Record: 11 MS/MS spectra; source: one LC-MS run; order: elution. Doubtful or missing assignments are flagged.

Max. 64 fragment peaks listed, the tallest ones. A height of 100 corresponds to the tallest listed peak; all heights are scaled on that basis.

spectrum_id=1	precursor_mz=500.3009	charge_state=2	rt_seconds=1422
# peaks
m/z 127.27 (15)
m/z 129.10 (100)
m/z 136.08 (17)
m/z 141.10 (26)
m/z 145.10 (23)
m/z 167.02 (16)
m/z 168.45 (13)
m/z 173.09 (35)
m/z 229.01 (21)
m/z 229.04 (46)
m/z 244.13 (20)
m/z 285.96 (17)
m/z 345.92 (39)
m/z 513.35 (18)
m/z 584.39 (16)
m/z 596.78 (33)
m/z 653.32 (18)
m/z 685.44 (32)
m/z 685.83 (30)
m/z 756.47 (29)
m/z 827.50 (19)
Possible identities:
1) TAAATAPRIK	firm
Chemical formula: C43H78N14O13
Intensity explained: 50%
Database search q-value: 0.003
Assigned peaks: y1-H2O = 129.10, b2 = 173.09, y6 = 685.44, y7 = 756.47, a2 = 145.10, b3 = 244.13, y8 = 827.50, y4 = 513.35, y5 = 584.39

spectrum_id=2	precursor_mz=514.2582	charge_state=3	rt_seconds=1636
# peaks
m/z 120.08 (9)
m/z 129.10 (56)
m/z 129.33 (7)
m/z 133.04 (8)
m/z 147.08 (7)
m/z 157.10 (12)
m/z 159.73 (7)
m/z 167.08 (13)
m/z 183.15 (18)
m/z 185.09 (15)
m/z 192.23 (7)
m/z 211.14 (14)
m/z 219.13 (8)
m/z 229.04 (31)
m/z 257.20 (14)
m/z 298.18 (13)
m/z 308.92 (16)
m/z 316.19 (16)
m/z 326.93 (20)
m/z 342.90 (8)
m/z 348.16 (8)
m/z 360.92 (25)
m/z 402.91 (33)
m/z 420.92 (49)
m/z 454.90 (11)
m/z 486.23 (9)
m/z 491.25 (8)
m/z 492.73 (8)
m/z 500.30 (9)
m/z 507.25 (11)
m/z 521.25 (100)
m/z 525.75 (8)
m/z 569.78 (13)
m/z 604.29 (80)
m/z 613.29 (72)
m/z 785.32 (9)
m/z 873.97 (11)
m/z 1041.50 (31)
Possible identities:
1) KKPGN[+0.9840]NEGSGAPSPLS	tentative
2) KKPGNN[+0.9840]EGSGAPSPLS	tentative
The fragments leave the site open.
Assigned peaks for the leading candidate: b11(2+) = 521.25, b13-H2O(2+) = 604.29, b13(2+) = 613.29, b2(2+) = 129.10, b11 = 1041.50, int PL-CO = 183.15, y3 = 316.19, int PS = 185.09, int PL = 211.14, b2 = 257.20, b12(2+) = 569.78, int PS-H2O = 167.08, y3-H2O = 298.18, int PS-CO = 157.10, y2 = 219.13

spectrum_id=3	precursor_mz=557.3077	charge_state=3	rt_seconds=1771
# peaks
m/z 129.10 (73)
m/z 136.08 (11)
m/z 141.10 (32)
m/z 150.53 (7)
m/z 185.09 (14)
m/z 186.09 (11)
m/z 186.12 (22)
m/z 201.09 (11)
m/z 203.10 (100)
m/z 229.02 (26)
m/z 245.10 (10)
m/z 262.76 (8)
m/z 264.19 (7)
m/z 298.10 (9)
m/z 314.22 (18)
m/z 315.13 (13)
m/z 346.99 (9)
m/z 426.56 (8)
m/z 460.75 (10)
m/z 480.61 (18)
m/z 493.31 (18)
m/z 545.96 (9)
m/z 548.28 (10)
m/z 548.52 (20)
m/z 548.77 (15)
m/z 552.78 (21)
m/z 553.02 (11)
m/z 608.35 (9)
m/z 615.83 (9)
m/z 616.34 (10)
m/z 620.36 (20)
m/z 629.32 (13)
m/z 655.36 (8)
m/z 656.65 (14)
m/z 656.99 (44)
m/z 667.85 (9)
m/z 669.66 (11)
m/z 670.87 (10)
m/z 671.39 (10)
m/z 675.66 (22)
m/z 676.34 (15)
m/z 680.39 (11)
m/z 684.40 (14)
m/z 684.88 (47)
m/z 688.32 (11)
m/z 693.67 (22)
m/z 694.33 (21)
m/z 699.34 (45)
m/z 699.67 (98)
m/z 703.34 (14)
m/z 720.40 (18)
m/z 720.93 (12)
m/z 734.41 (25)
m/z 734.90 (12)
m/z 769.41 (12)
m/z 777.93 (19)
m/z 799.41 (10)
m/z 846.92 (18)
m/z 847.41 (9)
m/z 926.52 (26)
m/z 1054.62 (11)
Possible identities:
1) KK[+57.0215]QIEELKGQEVSP	tentative
2) K[+57.0215]KQIEELKGQEVSP	speculative
3) [+57.0215]-KKQIEELKGQEVSP	speculative
4) KKQIE[+57.0215]ELKGQEVSP	speculative
The fragments leave the site open.
Assigned peaks for the leading candidate: y2 = 203.10, b11(2+) = 684.88, b7 = 926.52, b12(2+) = 734.41, b10(2+) = 620.36, b13(2+) = 777.93, b2 = 314.22, b5 = 684.40, y2-H2O = 185.09, int GQE = 315.13, b13-NH3(2+) = 769.41, b8 = 1054.62

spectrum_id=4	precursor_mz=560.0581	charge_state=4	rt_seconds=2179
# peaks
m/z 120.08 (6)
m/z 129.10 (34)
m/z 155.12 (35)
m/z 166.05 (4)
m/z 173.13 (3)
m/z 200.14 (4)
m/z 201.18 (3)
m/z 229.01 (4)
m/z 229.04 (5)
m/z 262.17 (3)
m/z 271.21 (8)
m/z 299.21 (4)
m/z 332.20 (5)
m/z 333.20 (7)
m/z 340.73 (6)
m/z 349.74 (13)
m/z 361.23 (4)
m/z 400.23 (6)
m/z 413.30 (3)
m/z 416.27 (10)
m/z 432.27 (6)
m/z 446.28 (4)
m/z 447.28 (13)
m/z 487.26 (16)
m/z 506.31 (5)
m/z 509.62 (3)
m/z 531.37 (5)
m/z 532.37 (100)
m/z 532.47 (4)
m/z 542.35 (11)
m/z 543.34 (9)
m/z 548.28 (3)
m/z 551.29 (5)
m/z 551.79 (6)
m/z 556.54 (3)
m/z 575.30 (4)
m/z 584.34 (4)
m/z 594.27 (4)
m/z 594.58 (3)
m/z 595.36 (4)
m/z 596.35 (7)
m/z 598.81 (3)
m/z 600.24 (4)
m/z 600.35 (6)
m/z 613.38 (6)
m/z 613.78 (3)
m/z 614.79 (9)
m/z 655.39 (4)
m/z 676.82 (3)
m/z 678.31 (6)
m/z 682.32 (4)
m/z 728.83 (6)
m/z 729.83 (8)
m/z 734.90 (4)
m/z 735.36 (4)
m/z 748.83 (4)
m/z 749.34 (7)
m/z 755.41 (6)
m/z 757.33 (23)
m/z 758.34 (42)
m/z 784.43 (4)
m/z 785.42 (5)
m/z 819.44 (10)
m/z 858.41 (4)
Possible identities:
1) KNLLN[+0.9840]GKGVRNQEGQISGARP	fair
2) KN[+0.9840]LLNGKGVRNQEGQISGARP	speculative
The fragments leave the site open.
Assigned peaks for the leading candidate: y5 = 487.26, b15(2+) = 819.44, y6 = 600.35, b14(2+) = 755.41, y4 = 400.23, y8 = 785.42, b5 = 584.34

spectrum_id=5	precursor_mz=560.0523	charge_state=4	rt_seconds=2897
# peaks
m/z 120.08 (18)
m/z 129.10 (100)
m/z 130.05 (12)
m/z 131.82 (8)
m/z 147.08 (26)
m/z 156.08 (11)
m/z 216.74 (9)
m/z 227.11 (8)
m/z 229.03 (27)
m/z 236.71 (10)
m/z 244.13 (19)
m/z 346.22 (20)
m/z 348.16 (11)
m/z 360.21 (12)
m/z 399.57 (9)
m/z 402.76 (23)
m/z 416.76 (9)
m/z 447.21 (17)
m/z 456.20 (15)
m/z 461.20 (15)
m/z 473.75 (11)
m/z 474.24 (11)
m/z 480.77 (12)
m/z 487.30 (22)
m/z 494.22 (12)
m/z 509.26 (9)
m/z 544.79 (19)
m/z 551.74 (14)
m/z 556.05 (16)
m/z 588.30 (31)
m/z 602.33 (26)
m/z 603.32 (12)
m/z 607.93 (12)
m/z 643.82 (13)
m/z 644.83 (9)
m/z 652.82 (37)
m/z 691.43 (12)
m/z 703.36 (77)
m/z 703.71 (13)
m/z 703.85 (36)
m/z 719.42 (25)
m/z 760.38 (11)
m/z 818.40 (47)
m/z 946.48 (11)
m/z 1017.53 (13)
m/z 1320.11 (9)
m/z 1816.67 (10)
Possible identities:
1) KSRFTVLTESAAKN[+0.9840]TDAVRAA	good
Chemical formula: C95H161N29O33
Intensity explained: 48%
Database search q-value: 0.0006
Assigned peaks: y14(2+) = 703.36, y8 = 818.40, y13(2+) = 652.82, y12(2+) = 588.30, y6 = 602.33, b6 = 719.42, y5 = 487.30, int KN[+0.9840] = 244.13, y11(2+) = 544.79, imm F = 120.08, y20(3+) = 703.71, y10 = 1017.53, y13-H2O(2+) = 643.82, b6(2+) = 360.21, a6 = 691.43, b5-NH3 = 603.32, y9 = 946.48, y9(2+) = 473.75, b7(2+) = 416.76, y10(2+) = 509.26

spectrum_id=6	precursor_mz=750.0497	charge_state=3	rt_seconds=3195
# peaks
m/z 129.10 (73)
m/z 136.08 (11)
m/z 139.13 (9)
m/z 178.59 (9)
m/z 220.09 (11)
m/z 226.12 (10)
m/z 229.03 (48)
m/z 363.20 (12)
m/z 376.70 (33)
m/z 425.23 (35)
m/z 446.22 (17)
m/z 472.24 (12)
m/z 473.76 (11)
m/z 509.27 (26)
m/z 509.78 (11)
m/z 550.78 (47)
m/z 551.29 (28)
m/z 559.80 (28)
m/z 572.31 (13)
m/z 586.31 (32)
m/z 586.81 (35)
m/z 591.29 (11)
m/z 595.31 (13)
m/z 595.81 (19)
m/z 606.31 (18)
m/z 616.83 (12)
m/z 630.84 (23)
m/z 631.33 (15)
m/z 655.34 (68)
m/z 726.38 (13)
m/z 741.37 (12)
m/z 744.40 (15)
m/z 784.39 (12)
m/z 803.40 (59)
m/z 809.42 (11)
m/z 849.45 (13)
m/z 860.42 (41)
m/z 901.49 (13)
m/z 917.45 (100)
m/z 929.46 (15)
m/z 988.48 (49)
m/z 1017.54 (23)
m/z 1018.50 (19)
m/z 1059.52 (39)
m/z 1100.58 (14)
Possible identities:
1) KPSQDVPPPATAAAGGPPHPQLN[+0.9840]	good
2) KPSQDVPPPATAAAGGPPHPQ[+0.9840]LN	speculative
The fragments leave the site open.
Chemical formula: C99H154N28O32
Intensity explained: 69%
Assigned peaks for the leading candidate: y9 = 917.45, b6 = 655.34, y7 = 803.40, y10 = 988.48, b11-H2O(2+) = 550.78, y8 = 860.42, y11 = 1059.52, b12-NH3(2+) = 586.81, b8(2+) = 425.23, b7(2+) = 376.70, b12-H2O(2+) = 586.31, b11-NH3(2+) = 551.29, b11(2+) = 559.80, b10(2+) = 509.27, b13(2+) = 630.84, b10 = 1017.54, b12(2+)+i = 595.81, b9-NH3 = 929.46, b11-H2O = 1100.58, b8 = 849.45, b12(2+) = 595.31, int PPPA = 363.20, y4 = 472.24, b9(2+) = 473.76, int PQ = 226.12

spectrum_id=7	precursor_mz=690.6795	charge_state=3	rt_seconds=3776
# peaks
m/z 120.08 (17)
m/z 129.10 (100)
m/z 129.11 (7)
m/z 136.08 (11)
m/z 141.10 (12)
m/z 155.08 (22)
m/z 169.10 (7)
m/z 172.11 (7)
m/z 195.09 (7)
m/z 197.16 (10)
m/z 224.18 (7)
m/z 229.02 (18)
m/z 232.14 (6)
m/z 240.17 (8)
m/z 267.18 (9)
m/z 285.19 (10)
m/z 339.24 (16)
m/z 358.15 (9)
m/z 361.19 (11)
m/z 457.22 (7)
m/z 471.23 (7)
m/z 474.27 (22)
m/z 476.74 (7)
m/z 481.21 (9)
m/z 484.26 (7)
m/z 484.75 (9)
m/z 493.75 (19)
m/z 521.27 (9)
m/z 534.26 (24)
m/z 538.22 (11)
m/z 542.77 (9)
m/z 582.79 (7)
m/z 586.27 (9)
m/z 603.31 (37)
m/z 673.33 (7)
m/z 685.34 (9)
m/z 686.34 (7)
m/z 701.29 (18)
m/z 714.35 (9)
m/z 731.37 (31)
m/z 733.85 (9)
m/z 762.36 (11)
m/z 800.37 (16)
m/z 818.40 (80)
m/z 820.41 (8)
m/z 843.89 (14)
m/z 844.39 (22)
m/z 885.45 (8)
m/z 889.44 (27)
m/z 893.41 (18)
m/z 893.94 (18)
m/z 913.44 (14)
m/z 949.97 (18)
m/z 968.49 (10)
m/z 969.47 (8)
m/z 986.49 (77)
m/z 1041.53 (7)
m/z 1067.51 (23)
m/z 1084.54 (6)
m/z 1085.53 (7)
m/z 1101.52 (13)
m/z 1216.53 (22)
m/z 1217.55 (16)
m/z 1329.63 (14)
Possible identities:
1) [+43.0058]-KIVYGHLDDPASQEIERG	good
Chemical formula: C89H140N26O31
Intensity explained: 60%
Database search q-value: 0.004
Assigned peaks: y7 = 818.40, y9 = 986.49, y5 = 603.31, y6 = 731.37, y8 = 889.44, b9-NH3(2+) = 534.26, b9-NH3 = 1067.51, y15(2+)+i = 844.39, y4 = 474.27, y9(2+) = 493.75, y17(2+) = 949.97, y15(2+) = 843.89, y12 = 1329.63, y10 = 1101.52, int PA-CO = 141.10, imm Y = 136.08, y3 = 361.19, y14(2+) = 762.36, y9-H2O = 968.49, b2 = 285.19, b2-H2O = 267.18, int HLDD = 481.21, b9(2+) = 542.77, int YGH = 358.15, y13(2+) = 733.85, y6-NH3 = 714.35, y9-NH3 = 969.47, int PA = 169.10, b1 = 172.11, b10-NH3(2+) = 582.79, int YGHL = 471.23, int GH = 195.09, imm R = 129.11, b8-NH3(2+) = 476.74, int VYGH = 457.22, y2 = 232.14, b9 = 1084.54

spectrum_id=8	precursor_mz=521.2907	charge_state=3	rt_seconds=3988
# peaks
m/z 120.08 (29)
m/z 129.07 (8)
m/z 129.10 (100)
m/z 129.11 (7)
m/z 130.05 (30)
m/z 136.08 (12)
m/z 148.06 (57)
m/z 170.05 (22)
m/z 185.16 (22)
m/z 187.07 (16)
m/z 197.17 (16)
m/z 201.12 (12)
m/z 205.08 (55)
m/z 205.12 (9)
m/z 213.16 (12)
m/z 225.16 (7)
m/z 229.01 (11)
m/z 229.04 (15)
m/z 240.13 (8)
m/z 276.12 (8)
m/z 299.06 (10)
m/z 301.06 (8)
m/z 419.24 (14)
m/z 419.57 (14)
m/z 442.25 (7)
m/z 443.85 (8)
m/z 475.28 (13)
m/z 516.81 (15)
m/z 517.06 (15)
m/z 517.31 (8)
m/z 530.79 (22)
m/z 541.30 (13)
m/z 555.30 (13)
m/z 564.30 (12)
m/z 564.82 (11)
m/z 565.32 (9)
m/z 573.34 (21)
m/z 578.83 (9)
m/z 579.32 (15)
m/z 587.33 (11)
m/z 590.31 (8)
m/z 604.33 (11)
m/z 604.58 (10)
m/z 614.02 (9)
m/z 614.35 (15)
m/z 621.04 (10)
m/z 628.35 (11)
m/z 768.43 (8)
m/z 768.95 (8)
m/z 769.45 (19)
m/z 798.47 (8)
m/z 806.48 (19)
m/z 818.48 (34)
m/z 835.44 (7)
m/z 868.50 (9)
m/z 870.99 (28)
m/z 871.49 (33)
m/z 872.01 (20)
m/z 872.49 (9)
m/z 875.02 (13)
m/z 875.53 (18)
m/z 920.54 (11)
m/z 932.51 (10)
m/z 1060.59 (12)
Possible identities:
1) KETIKGFQQILAGE	good
Chemical formula: C70H116N18O22
Intensity explained: 26%
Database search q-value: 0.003
Assigned peaks: y1 = 148.06, y2 = 205.08, y1-H2O = 130.05, imm F = 120.08, b9(2+) = 530.79, y2-H2O = 187.07, b9 = 1060.59, b10(2+) = 587.33, b8 = 932.51, b10-NH3(2+) = 578.83, y3 = 276.12, b2-H2O = 240.13

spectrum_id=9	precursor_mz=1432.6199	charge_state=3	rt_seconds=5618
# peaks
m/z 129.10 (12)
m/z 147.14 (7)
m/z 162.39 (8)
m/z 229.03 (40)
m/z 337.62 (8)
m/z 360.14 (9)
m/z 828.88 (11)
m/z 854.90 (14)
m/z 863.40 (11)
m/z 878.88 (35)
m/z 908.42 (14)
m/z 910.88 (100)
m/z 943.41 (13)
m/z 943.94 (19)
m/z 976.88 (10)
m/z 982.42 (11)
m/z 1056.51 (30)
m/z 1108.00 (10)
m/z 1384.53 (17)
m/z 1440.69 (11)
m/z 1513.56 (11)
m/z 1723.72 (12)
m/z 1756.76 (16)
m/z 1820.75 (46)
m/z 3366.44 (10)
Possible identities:
1) KLGLGIDEDDPTADDTSAAVTEEMPPLEGDDDTSRM[+15.9949]EEVD at M+1	tentative
Assigned peaks: y16(2+) = 910.88, y16 = 1820.75, y16-CH4SO(2+) = 878.88, b10 = 1056.51, y12 = 1384.53, y16-CH4SO = 1756.76, y15 = 1723.72, y8 = 982.42, b14 = 1440.69, y13 = 1513.56, b17-H2O(2+) = 863.40, b16(2+) = 828.88, b22(2+) = 1108.00, int TEE = 360.14

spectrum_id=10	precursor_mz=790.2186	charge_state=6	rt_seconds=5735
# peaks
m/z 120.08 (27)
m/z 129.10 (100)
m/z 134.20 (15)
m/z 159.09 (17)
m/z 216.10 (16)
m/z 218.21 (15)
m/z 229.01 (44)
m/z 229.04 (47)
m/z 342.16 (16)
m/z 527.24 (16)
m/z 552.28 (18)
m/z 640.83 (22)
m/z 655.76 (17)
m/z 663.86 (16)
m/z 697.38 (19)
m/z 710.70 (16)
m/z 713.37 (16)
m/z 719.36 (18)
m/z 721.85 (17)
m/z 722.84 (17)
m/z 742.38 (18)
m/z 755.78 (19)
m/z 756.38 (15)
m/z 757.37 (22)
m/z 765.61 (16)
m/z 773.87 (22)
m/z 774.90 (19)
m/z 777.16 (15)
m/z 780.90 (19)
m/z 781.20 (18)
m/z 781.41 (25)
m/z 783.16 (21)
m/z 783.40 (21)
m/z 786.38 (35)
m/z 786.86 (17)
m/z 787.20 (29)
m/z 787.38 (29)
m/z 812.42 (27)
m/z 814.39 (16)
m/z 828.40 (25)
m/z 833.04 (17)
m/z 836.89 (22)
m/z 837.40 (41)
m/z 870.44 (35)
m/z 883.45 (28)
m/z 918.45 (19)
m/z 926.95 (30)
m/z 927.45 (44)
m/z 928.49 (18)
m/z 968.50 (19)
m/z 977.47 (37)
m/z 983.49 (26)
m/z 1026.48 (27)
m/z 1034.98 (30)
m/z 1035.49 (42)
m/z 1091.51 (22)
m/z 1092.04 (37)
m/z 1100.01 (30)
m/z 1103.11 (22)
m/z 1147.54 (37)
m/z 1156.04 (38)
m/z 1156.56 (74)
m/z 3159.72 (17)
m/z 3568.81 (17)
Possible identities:
1) KEEPPHREVPENETPVDTNLIELDTNDDDIVFEDFARQRL at M+1	good
Chemical formula: C204H316N56O74
Intensity explained: 41%
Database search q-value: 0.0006
Assigned peaks: b20(2+) = 1156.56, y15(2+)+i = 927.45, y17(2+)+i = 1035.49, b14(2+)+i = 837.40, y19(2+) = 1156.04, b20-H2O(2+) = 1147.54, y16(2+) = 977.47, b13(2+) = 786.38, y15(2+) = 926.95, b19(2+) = 1100.01, y17(2+) = 1034.98, y13(2+) = 812.42, imm F = 120.08, y17-NH3(2+) = 1026.48, b14-NH3(2+) = 828.40, b14(2+) = 836.89, y10(2+) = 640.83, y18(2+) = 1091.51, y15-NH3(2+) = 918.45, y11(2+) = 697.38, b12(2+) = 721.85, int PVDTN = 527.24

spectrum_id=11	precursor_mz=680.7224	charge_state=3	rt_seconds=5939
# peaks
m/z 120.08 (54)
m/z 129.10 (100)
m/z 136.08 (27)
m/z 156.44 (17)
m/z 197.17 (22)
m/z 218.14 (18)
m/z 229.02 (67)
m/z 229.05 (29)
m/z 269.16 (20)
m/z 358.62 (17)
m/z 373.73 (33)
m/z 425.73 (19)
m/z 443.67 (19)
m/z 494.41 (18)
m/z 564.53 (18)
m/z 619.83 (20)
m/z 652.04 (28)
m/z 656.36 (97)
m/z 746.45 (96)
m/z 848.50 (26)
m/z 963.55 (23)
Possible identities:
1) KEGDIIPPLTGATPPLIGHL at M+1	good
Chemical formula: C94H155N23O27
Intensity explained: 37%
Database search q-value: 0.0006
Assigned peaks: b6 = 656.36, y7 = 746.45, y7(2+) = 373.73, b9 = 963.55, y2 = 269.16, b8(2+) = 425.73

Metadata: The biological material was derived from Homo sapiens. Sample details: material: frontal cortex; clinical group: Alzheimer's disease. Proteins were cut into peptides with Lys-N. MS instrument: Orbitrap Eclipse | fragmentation: HCD.